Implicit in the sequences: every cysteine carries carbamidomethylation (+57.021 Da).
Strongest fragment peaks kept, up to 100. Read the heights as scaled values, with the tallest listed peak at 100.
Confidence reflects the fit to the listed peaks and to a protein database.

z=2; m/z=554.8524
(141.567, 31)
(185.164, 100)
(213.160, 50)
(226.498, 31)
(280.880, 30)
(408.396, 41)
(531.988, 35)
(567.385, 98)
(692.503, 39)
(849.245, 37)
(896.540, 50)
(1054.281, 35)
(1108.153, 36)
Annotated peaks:
y5	567.385
y8	896.540
b2	213.160
a2	185.164
Call: VLTDLPPLIK 0.60
Observed mass: 1107.690 Da

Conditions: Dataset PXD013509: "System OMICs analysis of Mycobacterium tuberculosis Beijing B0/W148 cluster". Sample from Mycobacterium tuberculosis. Cells grown statically in Middlebrook 7H9 with OADC, bead-beating lysis, SDS/DTT, 1D SDS-PAGE, in-gel trypsin digestion (fractionated or total load), C18 cleanup; nano-LC C18 with Q Exactive HF, data-dependent top-25 HCD. The sample: material: cells; medium: Middlebrook 7H9 with OADC; extract: whole-cell lysate, in-gel trypsin digest. Protease used: trypsin.